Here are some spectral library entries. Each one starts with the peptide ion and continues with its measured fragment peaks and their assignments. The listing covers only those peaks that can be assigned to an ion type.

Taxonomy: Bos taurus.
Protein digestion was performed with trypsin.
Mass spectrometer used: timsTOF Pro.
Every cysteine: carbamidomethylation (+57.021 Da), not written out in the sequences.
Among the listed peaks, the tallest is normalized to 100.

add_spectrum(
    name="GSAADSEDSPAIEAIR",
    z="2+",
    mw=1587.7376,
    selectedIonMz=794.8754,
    peaks={359.24: (14, "y3"), 402.17: (15, "b5"), 471.18: (15, "b6-18"), 488.28: (53, "y4"), 713.84: (23, "y14-18(2+)"), 769.46: (53, "y7"), 786.37: (36, "precursor-17(2+)"), 820.29: (41, "b9"), 856.49: (21, "y8"), 971.52: (100, "y9"), 1100.55: (43, "y10"), 1187.60: (55, "y11"), 1302.60: (13, "y12"), 1588.73: (71, "precursor")}
)
Conf.: firm

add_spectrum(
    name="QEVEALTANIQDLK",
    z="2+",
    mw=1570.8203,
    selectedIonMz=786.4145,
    peaks={260.20: (14, "y2"), 375.22: (24, "y3"), 469.18: (23, "b4-17"), 539.24: (14, "b5-18"), 540.22: (24, "b5-17"), 557.25: (19, "b5"), 653.31: (21, "b6-17"), 670.33: (10, "b6"), 730.40: (31, "y6"), 753.37: (23, "b7-18"), 801.44: (50, "y7"), 902.49: (100, "y8"), 1015.57: (32, "y9"), 1086.61: (50, "y10"), 1215.65: (52, "y11"), 1314.70: (8, "y12"), 1571.81: (66, "precursor")}
)
Conf.: firm

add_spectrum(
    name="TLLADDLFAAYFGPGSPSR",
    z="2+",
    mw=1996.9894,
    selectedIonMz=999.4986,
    peaks={359.20: (22, "y3"), 600.30: (44, "y6"), 611.30: (16, "b6-18"), 629.31: (27, "b6"), 657.32: (100, "y7"), 724.37: (39, "b7-18"), 742.39: (43, "b7"), 804.39: (42, "y8"), 871.44: (37, "b8-18"), 960.50: (68, "b9"), 967.46: (66, "y9"), 990.99: (29, "precursor-17(2+)"), 1031.53: (28, "b10"), 1038.49: (25, "y10"), 1109.52: (32, "y11"), 1256.60: (57, "y12")}
)
Conf.: firm

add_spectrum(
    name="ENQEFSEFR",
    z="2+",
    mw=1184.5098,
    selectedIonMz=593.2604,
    peaks={226.08: (6, "b2-18"), 244.10: (4, "b2"), 322.18: (16, "y2"), 354.14: (13, "b3-18"), 355.12: (7, "b3-17"), 372.15: (3, "b3"), 451.23: (16, "y3"), 483.18: (6, "b4-18"), 484.16: (3, "b4-17"), 511.22: (4, "int. FSEF"), 520.24: (13, "y4-18"), 538.26: (63, "y4"), 668.29: (6, "y5-17"), 685.32: (100, "y5"), 796.35: (8, "y6-18"), 814.37: (67, "y6"), 924.40: (20, "y7-18"), 942.43: (36, "y7"), 1039.45: (4, "y8-17")}
)
Conf.: firm